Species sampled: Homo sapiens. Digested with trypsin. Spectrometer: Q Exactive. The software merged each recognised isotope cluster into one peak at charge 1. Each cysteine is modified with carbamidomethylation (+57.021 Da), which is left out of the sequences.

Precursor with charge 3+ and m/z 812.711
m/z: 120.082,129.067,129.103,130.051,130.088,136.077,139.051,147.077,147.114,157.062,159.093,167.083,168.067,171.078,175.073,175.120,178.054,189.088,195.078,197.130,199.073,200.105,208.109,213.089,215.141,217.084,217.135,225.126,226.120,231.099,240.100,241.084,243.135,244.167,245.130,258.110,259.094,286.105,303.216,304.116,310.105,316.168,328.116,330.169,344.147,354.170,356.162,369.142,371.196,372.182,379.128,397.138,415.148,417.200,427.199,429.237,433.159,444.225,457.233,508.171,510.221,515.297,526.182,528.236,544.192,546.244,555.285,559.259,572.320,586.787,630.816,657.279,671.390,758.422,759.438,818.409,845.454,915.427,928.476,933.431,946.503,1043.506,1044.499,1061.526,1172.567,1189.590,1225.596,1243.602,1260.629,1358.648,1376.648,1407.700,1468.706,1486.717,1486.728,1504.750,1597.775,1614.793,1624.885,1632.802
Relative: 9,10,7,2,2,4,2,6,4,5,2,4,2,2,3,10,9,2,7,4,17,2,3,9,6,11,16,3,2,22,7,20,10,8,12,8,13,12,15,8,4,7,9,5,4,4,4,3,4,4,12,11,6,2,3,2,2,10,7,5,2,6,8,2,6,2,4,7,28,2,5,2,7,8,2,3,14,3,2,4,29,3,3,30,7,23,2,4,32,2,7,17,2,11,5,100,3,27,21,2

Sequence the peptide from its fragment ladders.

Since the precursor at m/z 812.711 has charge 3+, its neutral mass is 2435.111 Da.

The y ladder begins at 19.018 (water plus a proton) and is read from the C-terminus:
y1 147.114: +128.096 = K
y2 303.216: +156.102 = R
y4 515.297: +212.081 = a mass that would fit D + P
y5 572.320: +57.023 = G
y6 671.390: +99.070 = V
y7 758.422: +87.032 = S
y8 845.454: +87.032 = S
y9 946.503: +101.049 = T
y10 1061.526: +115.023 = D
y11 1189.590: +128.064 = Q
y12 1260.629: +71.039 = A
y13 1407.700: +147.071 = F
y14 1504.750: +97.050 = P
y15 1632.802: +128.052 = Q
From the final y ion to the full peptide (MH+): 803.32 = a stretch that the mass alone does not identify

Take a proton (1.007) as the start and read the b series from the N-terminus:
b2 259.094: +258.087 = perhaps E + E
b4 433.159: +174.065 = perhaps S + S

The complement of y 1632.802 lies 371.16 from b 433.159: a stretch that the mass alone does not identify

Partial sequence: <258.087><174.065><371.16>QPFAQDTSSVG<212.081>RK.

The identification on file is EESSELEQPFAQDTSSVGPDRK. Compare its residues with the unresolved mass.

The gap of 258.087 is EE, calculated 258.085.
The gap of 174.065 is SS, calculated 174.064.
The gap of 371.16 is ELE, calculated 371.169.
The gap of 212.081 is PD, calculated 212.080.
Total: 2435.109 Da calculated, 2435.111 Da from the precursor.

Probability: 0.99
Peak assignments:
F immonium 120.08
y_1-H2O 129.10
y_1-NH3 130.09
internal SS-CO 147.08
y_1 147.11
internal SS-H2O 157.06
internal TS-H2O 171.08
internal SS 175.07
internal TS 189.09
internal ES-H2O 199.07
internal AQ 200.11
internal PD 213.09
internal EL-CO 215.14
internal ES 217.08
internal PF-CO 217.14
internal EL-H2O 225.13
internal QP 226.12
a_2 231.10
internal EQ-H2O 240.10
b_2-H2O 241.08
internal EL 243.14
internal PF 245.13
internal EQ 258.11
b_2 259.09
internal ESS-H2O 286.11
y_2 303.22
internal ESS 304.12
internal PFA 316.17
b_3-H2O 328.12
internal SEL 330.17
internal ELE-H2O 354.17
internal LEQ 371.20
internal ELE 372.18
b_4-H2O 415.15
internal SSEL 417.20
b_4 433.16
internal QPFA 444.23
y_4 515.30
b_5-H2O 544.19
internal PFAQD 559.26
y_5 572.32
y_11-NH3^2 586.79
y_12^2 630.82
b_6-H2O 657.28
y_6 671.39
y_7 758.42
y_8 845.45
y_9 946.50
y_10-NH3 1044.50
y_10 1061.53
y_11-NH3 1172.57
y_11 1189.59
y_12-NH3 1243.60
y_12 1260.63
y_13 1407.70
y_14-H2O 1486.73
y_14 1504.75
y_15-H2O 1614.79
y_15 1632.80